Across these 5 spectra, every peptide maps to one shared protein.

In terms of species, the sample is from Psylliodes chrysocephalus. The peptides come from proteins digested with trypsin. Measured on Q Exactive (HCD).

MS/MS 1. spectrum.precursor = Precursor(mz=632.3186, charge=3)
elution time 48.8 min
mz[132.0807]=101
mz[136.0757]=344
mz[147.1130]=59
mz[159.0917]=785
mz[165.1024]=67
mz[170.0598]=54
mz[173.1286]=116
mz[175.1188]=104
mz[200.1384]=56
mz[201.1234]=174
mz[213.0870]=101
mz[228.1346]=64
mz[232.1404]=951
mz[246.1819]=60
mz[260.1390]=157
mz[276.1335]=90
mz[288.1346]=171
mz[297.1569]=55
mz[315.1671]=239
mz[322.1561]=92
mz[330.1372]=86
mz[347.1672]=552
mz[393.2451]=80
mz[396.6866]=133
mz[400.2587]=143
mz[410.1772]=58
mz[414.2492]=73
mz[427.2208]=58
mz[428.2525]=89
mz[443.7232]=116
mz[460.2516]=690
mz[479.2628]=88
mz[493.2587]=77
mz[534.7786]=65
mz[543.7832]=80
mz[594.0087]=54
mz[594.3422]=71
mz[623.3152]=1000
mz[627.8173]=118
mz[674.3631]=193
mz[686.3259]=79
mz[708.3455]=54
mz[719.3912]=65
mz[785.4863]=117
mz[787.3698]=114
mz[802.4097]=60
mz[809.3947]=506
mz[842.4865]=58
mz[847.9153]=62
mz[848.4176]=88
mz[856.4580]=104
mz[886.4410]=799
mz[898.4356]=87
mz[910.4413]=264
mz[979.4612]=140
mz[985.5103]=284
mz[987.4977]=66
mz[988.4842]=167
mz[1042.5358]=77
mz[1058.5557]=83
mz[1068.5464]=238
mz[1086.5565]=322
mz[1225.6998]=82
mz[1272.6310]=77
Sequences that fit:
* VTGRPYPDVTWYIN[Deamidated]GR (firm, 99%)
Ion assignments: 175.1188: y1 +R | 232.1404: y2 +G | 347.1672: y3 +N[Deamidated] | 460.2516: y4 +I | 623.3152: y5 +Y | 809.3947: y6 +W | 910.4413: y7 +T | 847.9153: y14++ | 898.4356: y15++ +T | 201.1234: b2 +VT | 414.2492: b4 +GR | 674.3631: b6 +PY | 886.4410: b8 +PD | 443.7232: b8++ | 985.5103: b9 +V | 493.2587: b9++ | 1086.5565: b10 +T | 543.7832: b10++ | 1272.6310: b11 +W | 330.1372: y3-NH3 | 396.6866: y6-NH3++ | 1068.5464: b10-H2O | 534.7786: b10-H2O++ | 627.8173: b11-H2O++ | 173.1286: a2 | 1058.5557: a10 | 213.0870: int. PD | 260.1390: int. TW-CO | 288.1346: int. TW | 136.0757: immonium Y | 159.0917: immonium W | 848.4176: y14++ iso1

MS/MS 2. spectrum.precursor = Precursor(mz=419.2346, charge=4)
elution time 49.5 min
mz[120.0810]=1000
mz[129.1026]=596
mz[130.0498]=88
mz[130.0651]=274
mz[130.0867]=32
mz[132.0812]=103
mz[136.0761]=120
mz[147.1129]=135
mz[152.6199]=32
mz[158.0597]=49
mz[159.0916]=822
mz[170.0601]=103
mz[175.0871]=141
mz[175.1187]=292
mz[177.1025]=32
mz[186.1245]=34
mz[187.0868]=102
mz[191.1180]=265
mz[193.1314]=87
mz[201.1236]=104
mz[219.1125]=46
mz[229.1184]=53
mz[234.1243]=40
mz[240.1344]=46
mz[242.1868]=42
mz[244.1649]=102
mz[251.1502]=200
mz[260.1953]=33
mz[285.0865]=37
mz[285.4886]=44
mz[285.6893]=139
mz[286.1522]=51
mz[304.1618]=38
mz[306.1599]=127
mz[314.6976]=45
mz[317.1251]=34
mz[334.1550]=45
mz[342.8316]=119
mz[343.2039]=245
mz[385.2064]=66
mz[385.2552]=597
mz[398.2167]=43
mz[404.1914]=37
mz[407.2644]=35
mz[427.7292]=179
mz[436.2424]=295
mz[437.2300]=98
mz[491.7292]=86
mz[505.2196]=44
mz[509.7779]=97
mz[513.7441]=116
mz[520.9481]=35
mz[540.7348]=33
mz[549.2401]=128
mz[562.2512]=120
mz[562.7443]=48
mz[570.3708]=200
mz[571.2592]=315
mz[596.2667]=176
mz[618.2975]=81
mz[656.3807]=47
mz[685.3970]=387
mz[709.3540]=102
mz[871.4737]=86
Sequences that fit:
* LKVEWFWN[Deamidated]GKPLR (firm, 99%)
Ion assignments: 175.1187: y1 +R | 385.2552: y3 +PL | 193.1314: y3++ | 570.3708: y5 +GK | 285.6893: y5++ | 685.3970: y6 +N[Deamidated] | 343.2039: y6++ | 871.4737: y7 +W | 436.2424: y7++ | 509.7779: y8++ +F | 520.9481: y12+++ | 242.1868: b2 +LK | 656.3807: b5 +VEW | 427.7292: y7-NH3++ | 186.1245: int. GK | 201.1236: int. VE-CO | 229.1184: int. VE | 306.1599: int. WF-CO | 334.1550: int. WF | 120.0810: immonium F | 159.0916: immonium W

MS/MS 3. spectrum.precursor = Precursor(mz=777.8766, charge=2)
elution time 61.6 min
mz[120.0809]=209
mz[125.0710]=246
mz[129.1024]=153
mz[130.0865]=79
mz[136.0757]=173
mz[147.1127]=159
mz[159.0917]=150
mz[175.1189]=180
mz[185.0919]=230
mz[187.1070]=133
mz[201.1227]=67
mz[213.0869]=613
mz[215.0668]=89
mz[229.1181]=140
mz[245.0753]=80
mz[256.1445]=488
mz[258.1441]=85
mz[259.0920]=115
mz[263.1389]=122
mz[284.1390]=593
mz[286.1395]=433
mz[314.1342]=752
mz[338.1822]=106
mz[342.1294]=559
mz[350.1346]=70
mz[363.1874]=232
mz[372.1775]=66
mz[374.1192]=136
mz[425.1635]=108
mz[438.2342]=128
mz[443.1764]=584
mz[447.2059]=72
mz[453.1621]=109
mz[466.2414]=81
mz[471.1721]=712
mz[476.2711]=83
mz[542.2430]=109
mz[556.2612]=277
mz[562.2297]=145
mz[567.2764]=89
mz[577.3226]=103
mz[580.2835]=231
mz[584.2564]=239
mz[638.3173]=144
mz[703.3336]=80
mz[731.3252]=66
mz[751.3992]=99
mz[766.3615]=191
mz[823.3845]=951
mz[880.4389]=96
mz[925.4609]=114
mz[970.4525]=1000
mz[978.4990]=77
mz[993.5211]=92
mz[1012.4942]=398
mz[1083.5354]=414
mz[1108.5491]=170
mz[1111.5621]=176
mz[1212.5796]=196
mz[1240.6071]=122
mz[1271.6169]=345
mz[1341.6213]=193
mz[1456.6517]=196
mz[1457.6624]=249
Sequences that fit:
* PWYDLELAEYQK (firm, 99%)
Ion assignments: 147.1127: y1 +K | 438.2342: y3 +YQ | 567.2764: y4 +E | 638.3173: y5 +A | 751.3992: y6 +L | 880.4389: y7 +E | 993.5211: y8 +L | 1108.5491: y9 +D | 1271.6169: y10 +Y | 284.1390: b2 +PW | 447.2059: b3 +Y | 562.2297: b4 +D | 129.1024: y1-H2O | 130.0865: y1-NH3 | 258.1441: y2-NH3 | 256.1445: a2 | 136.0757: immonium Y | 159.0917: immonium W

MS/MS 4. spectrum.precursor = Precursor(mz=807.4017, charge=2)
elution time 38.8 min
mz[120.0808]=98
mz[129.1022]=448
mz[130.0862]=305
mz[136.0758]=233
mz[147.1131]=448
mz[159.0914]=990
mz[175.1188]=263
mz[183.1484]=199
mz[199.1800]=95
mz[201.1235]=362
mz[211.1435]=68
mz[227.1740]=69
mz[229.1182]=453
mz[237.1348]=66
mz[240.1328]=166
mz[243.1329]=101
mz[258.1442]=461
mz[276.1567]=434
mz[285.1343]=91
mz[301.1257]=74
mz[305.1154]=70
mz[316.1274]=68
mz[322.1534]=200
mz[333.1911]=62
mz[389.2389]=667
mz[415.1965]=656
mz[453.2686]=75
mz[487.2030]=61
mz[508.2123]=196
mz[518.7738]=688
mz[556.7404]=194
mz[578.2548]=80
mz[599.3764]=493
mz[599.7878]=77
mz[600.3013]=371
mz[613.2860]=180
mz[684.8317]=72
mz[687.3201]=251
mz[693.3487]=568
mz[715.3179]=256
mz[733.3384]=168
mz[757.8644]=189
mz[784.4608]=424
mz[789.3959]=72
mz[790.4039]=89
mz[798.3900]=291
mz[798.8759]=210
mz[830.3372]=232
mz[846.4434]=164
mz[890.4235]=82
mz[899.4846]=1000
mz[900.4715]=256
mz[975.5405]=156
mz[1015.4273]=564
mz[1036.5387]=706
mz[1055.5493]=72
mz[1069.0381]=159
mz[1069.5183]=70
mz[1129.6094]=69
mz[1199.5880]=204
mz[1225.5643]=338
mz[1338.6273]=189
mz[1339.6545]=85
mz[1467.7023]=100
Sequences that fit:
* VEWYHN[Deamidated]GQPILEK (firm, 99%)
Ion assignments: 147.1131: y1 +K | 276.1567: y2 +E | 389.2389: y3 +L | 599.3764: y5 +PI | 784.4608: y7 +GQ | 899.4846: y8 +N[Deamidated] | 1036.5387: y9 +H | 518.7738: y9++ | 1199.5880: y10 +Y | 600.3013: y10++ | 693.3487: y11++ +W | 757.8644: y12++ +E | 229.1182: b2 +VE | 415.1965: b3 +W | 578.2548: b4 +Y | 715.3179: b5 +H | 830.3372: b6 +N[Deamidated] | 1015.4273: b8 +GQ | 508.2123: b8++ | 556.7404: b9++ +P | 1225.5643: b10 +I | 613.2860: b10++ | 1338.6273: b11 +L | 1467.7023: b12 +E | 129.1022: y1-H2O | 130.0862: y1-NH3 | 258.1442: y2-H2O | 684.8317: y11-NH3++ | 201.1235: a2 | 687.3201: a5 | 798.3900: precursor-H2O++ | 798.8759: precursor-NH3++ | 183.1484: int. PI-CO | 199.1800: int. IL-CO | 211.1435: int. PI | 227.1740: int. IL | 243.1329: int. LE | 316.1274: int. EW | 453.2686: int. PILE | 136.0758: immonium Y | 159.0914: immonium W

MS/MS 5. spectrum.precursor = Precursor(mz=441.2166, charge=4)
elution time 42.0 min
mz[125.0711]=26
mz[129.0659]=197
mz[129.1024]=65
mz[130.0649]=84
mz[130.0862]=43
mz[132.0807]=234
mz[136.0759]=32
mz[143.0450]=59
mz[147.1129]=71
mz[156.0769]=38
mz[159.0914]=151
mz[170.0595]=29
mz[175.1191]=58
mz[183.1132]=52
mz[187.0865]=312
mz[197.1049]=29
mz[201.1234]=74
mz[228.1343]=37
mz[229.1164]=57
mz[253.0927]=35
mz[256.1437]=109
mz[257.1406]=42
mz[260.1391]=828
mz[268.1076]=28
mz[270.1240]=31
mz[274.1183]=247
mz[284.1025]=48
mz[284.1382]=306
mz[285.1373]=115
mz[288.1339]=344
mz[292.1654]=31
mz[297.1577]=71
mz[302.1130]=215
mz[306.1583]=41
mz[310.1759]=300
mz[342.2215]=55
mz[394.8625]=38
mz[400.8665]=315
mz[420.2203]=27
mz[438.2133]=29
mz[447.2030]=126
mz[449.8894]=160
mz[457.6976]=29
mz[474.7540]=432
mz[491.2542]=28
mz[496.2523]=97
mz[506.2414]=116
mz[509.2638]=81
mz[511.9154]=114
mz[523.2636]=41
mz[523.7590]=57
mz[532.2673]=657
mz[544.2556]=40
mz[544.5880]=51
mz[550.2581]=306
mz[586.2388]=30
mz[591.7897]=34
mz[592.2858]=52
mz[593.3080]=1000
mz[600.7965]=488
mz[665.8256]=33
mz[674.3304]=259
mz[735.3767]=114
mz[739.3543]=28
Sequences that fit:
* IDWFHN[Deamidated]GRPFATGSR (firm, 99%)
Ion assignments: 175.1191: y1 +R | 420.2203: y4 +TGS | 491.2542: y5 +A | 735.3767: y7 +PF | 474.7540: y9++ +GR | 532.2673: y10++ +N[Deamidated] | 600.7965: y11++ +H | 400.8665: y11+++ | 674.3304: y12++ +F | 449.8894: y12+++ | 511.9154: y13+++ +W | 550.2581: y14+++ +D | 229.1164: b2 +ID | 523.2636: y10-H2O++ | 523.7590: y10-NH3++ | 591.7897: y11-H2O++ | 592.2858: y11-NH3++ | 544.2556: b4-H2O | 201.1234: a2 | 586.2388: int. DWFH | 159.0914: immonium W

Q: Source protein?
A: Titin (PSYICH_LOCUS13344, A0A9P0D1M7).